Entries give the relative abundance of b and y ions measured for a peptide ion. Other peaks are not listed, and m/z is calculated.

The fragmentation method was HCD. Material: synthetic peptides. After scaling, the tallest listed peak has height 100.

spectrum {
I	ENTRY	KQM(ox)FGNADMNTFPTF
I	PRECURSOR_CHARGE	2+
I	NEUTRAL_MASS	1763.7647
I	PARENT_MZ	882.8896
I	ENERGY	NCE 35
m/e	Relative intensity	label
166.086	9	y1
257.161	3	b2
267.134	56	y2
364.187	100	y3
404.196	5	b3
454.700	3	b8²⁺
511.255	8	y4
551.265	5	b4
608.286	2	b5
627.766	6	b11²⁺
722.329	4	b6
793.366	5	b7
908.393	20	b8
1039.434	6	b9
1153.476	4	b10
1254.524	3	b11
1401.593	2	b12
}

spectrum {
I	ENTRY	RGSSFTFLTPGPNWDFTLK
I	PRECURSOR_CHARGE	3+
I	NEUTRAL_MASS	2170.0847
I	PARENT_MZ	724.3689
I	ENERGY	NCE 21
m/e	Relative intensity	label
392.193	4	b7²⁺
448.735	18	b8²⁺
499.259	42	b9²⁺
510.761	5	y8²⁺
539.272	2	y9²⁺
576.296	1	b11²⁺
587.798	100	y10²⁺
636.310	3	b6
638.322	11	y11²⁺
783.378	14	b7
896.462	12	b8
979.488	2	y17²⁺
997.510	26	b9
1020.515	3	y8
1077.536	3	y9
1174.589	31	y10
1275.637	3	y11
}

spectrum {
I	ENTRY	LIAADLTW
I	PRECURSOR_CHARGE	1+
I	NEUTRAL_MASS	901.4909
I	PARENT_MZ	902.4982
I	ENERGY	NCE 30
m/e	Relative intensity	label
205.097	12	y1
227.175	69	b2
298.213	50	b3
306.145	39	y2
369.250	13	b4
484.277	100	b5
597.361	15	b6
698.408	10	b7
}